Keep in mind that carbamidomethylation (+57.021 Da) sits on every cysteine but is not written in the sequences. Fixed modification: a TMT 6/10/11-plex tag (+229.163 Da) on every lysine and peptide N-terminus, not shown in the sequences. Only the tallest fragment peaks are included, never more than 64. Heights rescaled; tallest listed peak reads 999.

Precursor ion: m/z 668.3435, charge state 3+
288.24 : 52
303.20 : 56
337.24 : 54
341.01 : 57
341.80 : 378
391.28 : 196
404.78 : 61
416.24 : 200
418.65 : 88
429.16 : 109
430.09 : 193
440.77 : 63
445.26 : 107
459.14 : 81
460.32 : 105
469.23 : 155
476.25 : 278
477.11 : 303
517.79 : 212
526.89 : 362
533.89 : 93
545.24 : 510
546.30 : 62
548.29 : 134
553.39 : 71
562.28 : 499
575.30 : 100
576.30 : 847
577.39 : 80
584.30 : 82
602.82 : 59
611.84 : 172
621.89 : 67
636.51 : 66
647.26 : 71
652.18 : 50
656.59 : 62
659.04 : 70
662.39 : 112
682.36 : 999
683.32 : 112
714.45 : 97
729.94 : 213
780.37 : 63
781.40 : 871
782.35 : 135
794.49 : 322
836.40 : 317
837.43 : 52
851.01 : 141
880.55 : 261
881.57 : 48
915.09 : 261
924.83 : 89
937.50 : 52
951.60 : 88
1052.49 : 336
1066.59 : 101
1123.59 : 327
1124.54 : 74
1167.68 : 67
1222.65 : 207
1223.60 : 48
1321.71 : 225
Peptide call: SQMPYTDAVVHEIQR
Assignment confidence: 0.99
Modifications: only the fixed ones | Formula: C84[13C]4H140N23[15N]O27S | Monoisotopic mass: 2002.0145 Da | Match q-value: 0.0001 | From protein: Cytochrome P450 2C11 (Cyp2c11, P08683) | Location: 343-357 | Order not fixed by the main ion series: S1-Q2, P4-Y5
Peak labels:
288.24 : 52 = unassigned
303.20 : 56 = y2
337.24 : 54 = unassigned
341.01 : 57 = unassigned
341.80 : 378 = y5++
391.28 : 196 = y6++
404.78 : 61 = unassigned
416.24 : 200 = y3
418.65 : 88 = unassigned
429.16 : 109 = unassigned
430.09 : 193 = unassigned
440.77 : 63 = y7++
445.26 : 107 = b2
459.14 : 81 = unassigned
460.32 : 105 = unassigned
469.23 : 155 = b6++
476.25 : 278 = y8++
477.11 : 303 = unassigned
517.79 : 212 = b7-H2O++
526.89 : 362 = b7++
533.89 : 93 = y9++
545.24 : 510 = y4
546.30 : 62 = y4 iso1
548.29 : 134 = a3
553.39 : 71 = b8-H2O++
562.28 : 499 = b8++
575.30 : 100 = y10-H2O++
576.30 : 847 = b3
577.39 : 80 = b3 iso1
584.30 : 82 = y10++
602.82 : 59 = b9-H2O++
611.84 : 172 = b9++
621.89 : 67 = unassigned
636.51 : 66 = unassigned
647.26 : 71 = unassigned
652.18 : 50 = unassigned
656.59 : 62 = unassigned
659.04 : 70 = unassigned
662.39 : 112 = prec-H2O+++
682.36 : 999 = y5
683.32 : 112 = y5 iso1
714.45 : 97 = y12++
729.94 : 213 = b11++
780.37 : 63 = y13++
781.40 : 871 = y6
782.35 : 135 = y6 iso1
794.49 : 322 = b12++
836.40 : 317 = b5
837.43 : 52 = b5 iso1
851.01 : 141 = b13++
880.55 : 261 = y7
881.57 : 48 = y7 iso1
915.09 : 261 = b14++
924.83 : 89 = unassigned
937.50 : 52 = b6
951.60 : 88 = y8
1052.49 : 336 = b7
1066.59 : 101 = y9
1123.59 : 327 = b8
1124.54 : 74 = b8 iso1
1167.68 : 67 = y10
1222.65 : 207 = b9
1223.60 : 48 = b9 iso1
1321.71 : 225 = b10

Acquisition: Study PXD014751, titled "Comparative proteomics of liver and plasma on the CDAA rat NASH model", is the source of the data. Biological source: Rattus norvegicus. Sample conditions: strain: Han Wistar (RjHan:WI); time: 12 weeks on diet; diet: CDAA and CSAA animals mixed in one TMT plex. Proteolytic enzyme: trypsin. Mass spectrometer Orbitrap Fusion Lumos, fragmentation CID. Fragments were measured at unit resolution, so match them within 0.5 m/z.